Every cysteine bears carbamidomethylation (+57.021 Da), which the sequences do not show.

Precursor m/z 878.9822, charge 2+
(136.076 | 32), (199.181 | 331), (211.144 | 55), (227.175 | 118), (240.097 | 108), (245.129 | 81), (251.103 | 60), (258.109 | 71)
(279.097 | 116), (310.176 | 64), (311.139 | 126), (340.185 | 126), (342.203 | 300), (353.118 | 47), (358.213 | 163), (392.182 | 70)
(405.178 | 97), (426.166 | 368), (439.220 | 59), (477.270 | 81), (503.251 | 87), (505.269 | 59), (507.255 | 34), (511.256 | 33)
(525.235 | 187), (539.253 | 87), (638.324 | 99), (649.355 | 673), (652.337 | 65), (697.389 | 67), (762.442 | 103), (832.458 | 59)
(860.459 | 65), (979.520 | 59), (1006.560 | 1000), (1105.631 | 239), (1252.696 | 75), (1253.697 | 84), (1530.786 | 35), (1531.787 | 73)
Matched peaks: 310.176 is y(2) | 439.220 is y(3) | 649.355 is y(5) | 762.442 is y(6) | 1006.560 is y(8) | 1105.631 is y(9) | 1252.696 is y(10) | 1530.786 is y(12) | 227.175 is b(2) | 342.203 is b(3) | 505.269 is b(4) | 652.337 is b(5) | 199.181 is a(2) | 477.270 is a(4) | 211.144 is int LP | 245.129 is int PF | 251.103 is int DY-CO | 279.097 is int DY | 311.139 is int YF | 340.185 is int PLE | 358.213 is int PFL | 392.182 is int IDY | 426.166 is int DYF | 503.251 is int PLEY | 525.235 is int DYFV | 539.253 is int IDYF | 697.389 is int PFLPLE | 136.076 is imm(Y) | 1253.697 is y(10) isotope
Proposed peptide: LIDYFVPFLPLEYK
Conf.: high
Theoretical neutral mass: 1755.9487 Da
Precursor mass error: +0.6 ppm
Bond coverage: 9 of 13
From protein: Torsin-1A (TOR1A, O14656)
Protein positions: 262-275
Observed mass: 1755.950 Da
Residues the ladder does not order: P7-F8, P10-L11, Y13-K14

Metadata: Sample organism: Homo sapiens. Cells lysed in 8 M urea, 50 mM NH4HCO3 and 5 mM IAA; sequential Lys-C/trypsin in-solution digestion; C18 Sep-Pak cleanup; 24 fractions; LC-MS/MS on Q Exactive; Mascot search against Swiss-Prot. Sample conditions: run type: fraction series; strain: Hep3B; material: cells; health: hepatocellular carcinoma; method: Q Exactive, data-dependent LC-MS/MS; fraction: fraction 21. Fragmentation method: HCD.